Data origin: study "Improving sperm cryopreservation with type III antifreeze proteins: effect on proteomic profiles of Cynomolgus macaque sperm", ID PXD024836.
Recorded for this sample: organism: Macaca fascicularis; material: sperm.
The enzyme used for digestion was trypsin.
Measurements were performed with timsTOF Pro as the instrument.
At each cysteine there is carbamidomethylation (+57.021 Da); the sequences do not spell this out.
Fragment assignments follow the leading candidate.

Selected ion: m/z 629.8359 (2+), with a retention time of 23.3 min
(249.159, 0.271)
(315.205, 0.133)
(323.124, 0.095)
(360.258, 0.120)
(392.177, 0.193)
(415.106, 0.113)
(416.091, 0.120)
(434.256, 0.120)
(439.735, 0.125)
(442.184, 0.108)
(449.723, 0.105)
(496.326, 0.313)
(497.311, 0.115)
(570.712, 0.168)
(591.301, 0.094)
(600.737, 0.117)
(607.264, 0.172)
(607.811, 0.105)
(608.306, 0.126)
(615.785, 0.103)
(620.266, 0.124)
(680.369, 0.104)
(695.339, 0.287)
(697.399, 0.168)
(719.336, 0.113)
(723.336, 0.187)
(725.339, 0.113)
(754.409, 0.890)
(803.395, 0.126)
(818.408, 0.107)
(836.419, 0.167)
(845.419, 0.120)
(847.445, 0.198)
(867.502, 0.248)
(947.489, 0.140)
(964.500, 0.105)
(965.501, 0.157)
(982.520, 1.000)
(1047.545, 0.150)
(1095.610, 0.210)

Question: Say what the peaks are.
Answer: {"y4+": 496.33, "y6+": 697.40, "y7+": 754.41, "y8+": 867.50, "y8++": 434.26, "y9+": 982.52, "y10+": 1095.61, "b3+": 392.18, "y6-NH3+": 680.37, "y9-NH3+": 965.50, "a2+": 249.16}

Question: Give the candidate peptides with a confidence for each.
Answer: YIDLGNSHVLK
Probability correct: 99%

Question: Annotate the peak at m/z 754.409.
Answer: m/z 754.409 is due to y7+, that is, the last 7 residues (GNSHVLK), charge 1+.

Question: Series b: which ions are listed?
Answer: b3.